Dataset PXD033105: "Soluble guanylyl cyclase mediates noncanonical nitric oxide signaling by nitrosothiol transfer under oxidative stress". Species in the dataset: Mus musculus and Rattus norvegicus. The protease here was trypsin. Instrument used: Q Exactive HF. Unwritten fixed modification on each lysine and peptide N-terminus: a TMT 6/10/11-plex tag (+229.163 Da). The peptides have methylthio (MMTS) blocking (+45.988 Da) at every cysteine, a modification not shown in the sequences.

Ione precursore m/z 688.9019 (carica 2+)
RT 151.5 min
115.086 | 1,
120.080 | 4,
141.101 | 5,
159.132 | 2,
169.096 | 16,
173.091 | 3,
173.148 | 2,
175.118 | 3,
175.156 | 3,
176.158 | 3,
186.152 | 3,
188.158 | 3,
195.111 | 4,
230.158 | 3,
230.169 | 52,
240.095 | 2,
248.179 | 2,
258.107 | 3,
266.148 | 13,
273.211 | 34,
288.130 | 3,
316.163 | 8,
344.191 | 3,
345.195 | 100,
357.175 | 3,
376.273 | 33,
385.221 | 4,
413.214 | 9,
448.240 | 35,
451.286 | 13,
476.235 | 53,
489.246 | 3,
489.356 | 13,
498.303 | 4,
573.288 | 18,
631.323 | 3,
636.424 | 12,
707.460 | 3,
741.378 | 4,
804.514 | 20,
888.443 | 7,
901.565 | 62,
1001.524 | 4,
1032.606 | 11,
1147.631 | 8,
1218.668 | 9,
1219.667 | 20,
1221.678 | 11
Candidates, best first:
- DMPPAFIK | confident, 99%
Formula: C59[13C]8H107N11[15N]2O15S; Precursor mass error: -3.4 ppm; Matched intensity: 78%; Bonds covered: 7 of 7
Annotation: 345.195: b1+, 901.565: y6+, 476.235: b2+, 230.169: cleaved tag, 448.240: a2+, 376.273: y1+, 804.514: y5+, 573.288: b3+, 169.096: internal PA, 266.148: internal PPA, 489.356: y2+, 451.286: y6++, 636.424: y3+, 1032.606: y7+, 413.214: internal PPAF, 316.163: internal PAF, 888.443: b6+, 141.101: internal PA-CO, 195.111: internal PP, 1001.524: b7+, 741.378: b5+, 120.080: imm. F, 707.460: y4+